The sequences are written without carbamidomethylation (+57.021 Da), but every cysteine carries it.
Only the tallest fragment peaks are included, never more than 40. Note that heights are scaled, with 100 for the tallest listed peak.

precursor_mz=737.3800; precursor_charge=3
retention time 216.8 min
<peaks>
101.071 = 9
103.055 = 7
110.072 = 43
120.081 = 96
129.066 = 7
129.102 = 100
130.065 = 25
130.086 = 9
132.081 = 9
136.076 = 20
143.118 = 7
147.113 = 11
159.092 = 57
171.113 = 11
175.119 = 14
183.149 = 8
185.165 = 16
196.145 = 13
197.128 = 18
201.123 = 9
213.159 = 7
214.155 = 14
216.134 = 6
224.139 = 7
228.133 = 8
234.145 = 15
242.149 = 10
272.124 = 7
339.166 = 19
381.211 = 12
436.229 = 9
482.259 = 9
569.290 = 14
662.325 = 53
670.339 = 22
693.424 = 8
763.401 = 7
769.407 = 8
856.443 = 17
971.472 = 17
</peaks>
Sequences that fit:
1) QLNLKLLDN[+0.9840]WDSVTSTFSK	moderate, 65%
2) QLN[+0.9840]LKLLDNWDSVTSTFSK	very weak, 30%
Species: Homo sapiens
Measured neutral mass: 2209.118 Da
Marked peaks (best match): 147.113 is y_1, 234.145 is y_2, 381.211 is y_3, 482.259 is y_4, 569.290 is y_5, 670.339 is y_6, 769.407 is y_7, 856.443 is y_8, 971.472 is y_9, 242.149 is b_2, 129.102 is y_1-H2O, 130.086 is y_1-NH3, 216.134 is y_2-H2O, 224.139 is b_2-H2O, 339.166 is b_3-NH3, 693.424 is b_6-NH3, 101.071 is a_1, 214.155 is a_2, 201.123 is int(VT), 228.133 is int(LN), 120.081 is immonium F, 159.092 is immonium W

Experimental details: This sample is of Homo sapiens origin. The sample: material: peripheral blood mononuclear cells; treatment: untreated control; extract: cytoplasmic proteins; method: LC-MS/MS, Q Exactive. Cleaved with trypsin. Tandem mass spectra were obtained by HCD.